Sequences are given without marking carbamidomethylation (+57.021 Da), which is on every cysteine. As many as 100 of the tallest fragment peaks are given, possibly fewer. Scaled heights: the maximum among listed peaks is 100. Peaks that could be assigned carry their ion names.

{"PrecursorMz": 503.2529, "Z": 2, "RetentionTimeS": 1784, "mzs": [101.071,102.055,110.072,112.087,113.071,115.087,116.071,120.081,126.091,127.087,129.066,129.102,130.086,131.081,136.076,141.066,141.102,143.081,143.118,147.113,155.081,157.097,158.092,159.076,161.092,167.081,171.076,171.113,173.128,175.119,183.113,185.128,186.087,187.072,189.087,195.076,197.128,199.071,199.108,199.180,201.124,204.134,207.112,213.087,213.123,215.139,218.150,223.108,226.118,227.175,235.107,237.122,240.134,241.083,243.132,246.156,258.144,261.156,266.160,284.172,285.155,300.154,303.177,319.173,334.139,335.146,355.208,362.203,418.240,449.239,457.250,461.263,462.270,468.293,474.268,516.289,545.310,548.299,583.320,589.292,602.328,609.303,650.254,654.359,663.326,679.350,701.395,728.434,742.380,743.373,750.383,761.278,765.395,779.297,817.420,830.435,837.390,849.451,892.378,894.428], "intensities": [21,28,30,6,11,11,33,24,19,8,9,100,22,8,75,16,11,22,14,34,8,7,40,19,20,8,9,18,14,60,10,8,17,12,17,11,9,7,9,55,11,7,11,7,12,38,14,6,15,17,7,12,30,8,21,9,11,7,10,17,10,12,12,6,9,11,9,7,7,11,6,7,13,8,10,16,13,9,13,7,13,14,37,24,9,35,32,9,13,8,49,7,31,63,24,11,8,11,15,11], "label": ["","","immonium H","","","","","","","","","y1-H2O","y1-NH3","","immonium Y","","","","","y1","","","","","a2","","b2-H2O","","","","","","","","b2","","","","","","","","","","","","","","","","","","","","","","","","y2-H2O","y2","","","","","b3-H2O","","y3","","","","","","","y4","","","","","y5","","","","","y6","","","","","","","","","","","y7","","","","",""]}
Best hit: STYADIAHK
Reliability: 0.99
Also possible: none
Modified residues: none; Molecular formula: C44H68N12O15; Calculated mass: 1004.4927 Da; Precursor error: -1.5 ppm; Bonds covered: 7 of 8; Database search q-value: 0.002; Species: Chlorella vulgaris; Order not fixed by the main ion series: S1-T2

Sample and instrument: The specimen is from Chlorella vulgaris. Sample details: material: whole cells; treatment: spark discharge; extract: pellet; time: directly processed. Protein cleavage by trypsin. Tandem mass spectra were obtained on Q Exactive by means of HCD fragmentation.